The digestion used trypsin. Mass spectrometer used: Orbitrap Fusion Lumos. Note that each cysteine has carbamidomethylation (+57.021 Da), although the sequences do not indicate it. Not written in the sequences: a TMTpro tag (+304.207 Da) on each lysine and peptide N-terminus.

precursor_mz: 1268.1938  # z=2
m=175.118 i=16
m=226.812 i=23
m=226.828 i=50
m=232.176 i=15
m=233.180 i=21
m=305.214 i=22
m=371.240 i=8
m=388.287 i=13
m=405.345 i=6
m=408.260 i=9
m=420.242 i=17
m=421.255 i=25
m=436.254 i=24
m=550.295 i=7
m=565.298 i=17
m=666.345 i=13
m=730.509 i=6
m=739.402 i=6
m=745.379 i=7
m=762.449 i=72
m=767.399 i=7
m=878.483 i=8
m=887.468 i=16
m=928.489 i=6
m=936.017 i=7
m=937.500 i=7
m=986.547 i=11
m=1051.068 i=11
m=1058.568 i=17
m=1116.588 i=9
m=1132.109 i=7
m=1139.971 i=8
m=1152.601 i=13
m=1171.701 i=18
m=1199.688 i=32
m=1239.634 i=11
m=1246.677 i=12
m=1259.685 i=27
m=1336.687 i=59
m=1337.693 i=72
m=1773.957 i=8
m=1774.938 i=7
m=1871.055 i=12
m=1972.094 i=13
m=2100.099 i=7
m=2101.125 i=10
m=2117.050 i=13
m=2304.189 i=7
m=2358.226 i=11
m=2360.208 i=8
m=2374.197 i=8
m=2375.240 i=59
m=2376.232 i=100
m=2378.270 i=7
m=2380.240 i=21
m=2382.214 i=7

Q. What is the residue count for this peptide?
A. Residues: 16.

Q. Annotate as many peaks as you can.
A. 175.12 = y1 | 305.21 = whole tag | 408.26 = a1 | 421.26 = y3 | 436.25 = b1 | 550.30 = y4 | 565.30 = b2 | 666.35 = b3 | 762.45 = y6 | 887.47 = b10^2 | 928.49 = b11-NH3^2 | 1152.60 = y9 | 1171.70 = a5 | 1199.69 = b5 | 1239.63 = y10 | 1259.69 = p-NH3^2 | 1336.69 = y11 | 1337.69 = y11 M+1

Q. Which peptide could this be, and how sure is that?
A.
- METTKPSFQDVLEFVR | secure

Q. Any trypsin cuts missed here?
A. None were missed.

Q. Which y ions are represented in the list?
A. y1, y3, y4, y6, y9, y10 and y11.

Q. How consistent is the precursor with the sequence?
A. Theoretical m/z = 1268.1923, thus error = +1.2 ppm.